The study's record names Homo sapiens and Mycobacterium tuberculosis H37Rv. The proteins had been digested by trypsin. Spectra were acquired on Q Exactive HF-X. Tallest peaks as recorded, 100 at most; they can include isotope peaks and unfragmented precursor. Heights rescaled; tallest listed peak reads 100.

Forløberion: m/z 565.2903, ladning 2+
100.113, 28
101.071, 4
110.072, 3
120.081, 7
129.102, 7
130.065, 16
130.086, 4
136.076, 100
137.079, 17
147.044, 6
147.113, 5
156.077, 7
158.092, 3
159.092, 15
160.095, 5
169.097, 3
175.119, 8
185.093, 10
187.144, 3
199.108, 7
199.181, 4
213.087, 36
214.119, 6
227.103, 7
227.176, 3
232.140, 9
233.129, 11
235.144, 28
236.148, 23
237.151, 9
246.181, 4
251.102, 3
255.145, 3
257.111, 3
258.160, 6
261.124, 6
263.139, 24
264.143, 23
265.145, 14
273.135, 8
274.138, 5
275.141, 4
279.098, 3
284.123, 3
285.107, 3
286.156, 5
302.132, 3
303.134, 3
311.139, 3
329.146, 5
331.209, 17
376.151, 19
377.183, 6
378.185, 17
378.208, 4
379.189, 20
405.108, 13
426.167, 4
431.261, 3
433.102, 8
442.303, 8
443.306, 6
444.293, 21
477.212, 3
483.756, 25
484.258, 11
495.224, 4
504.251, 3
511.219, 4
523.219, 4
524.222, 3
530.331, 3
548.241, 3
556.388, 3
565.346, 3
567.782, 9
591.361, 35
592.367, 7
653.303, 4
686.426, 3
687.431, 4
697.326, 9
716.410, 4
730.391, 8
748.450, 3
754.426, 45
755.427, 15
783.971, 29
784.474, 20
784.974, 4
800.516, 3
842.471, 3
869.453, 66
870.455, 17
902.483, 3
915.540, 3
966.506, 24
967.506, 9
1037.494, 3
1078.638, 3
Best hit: YPDYFIVGR (0.99)
Theoretical neutral mass: 1128.5604 Da | Precursor error: +5.0 ppm | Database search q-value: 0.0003 | Protein: UPF0336 protein Rv0637 (Rv0637, P9WFJ9) | Protein's organism: Mycobacterium tuberculosis
Assignments: imm. F = 120.08 | imm. Y = 136.08 | imm. Y isotope = 137.08 | y1-NH3 = 158.09 | y1 = 175.12 | internal PD-CO = 185.09 | internal PD = 213.09 | y2 = 232.14 | a2 = 233.13 | internal DY-CO = 251.10 | b2 = 261.12 | internal DY = 279.10 | internal YF = 311.14 | y3 = 331.21 | b3 = 376.15 | internal DYF = 426.17 | y4 = 444.29 | y8²⁺ = 483.76 | y8²⁺ isotope = 484.26 | internal PDYF = 523.22 | internal PDYF isotope = 524.22 | y5 = 591.36 | y5 isotope = 592.37 | y6 = 754.43 | y6 isotope = 755.43 | y7 = 869.45 | y7 isotope = 870.46 | y8 = 966.51 | y8 isotope = 967.51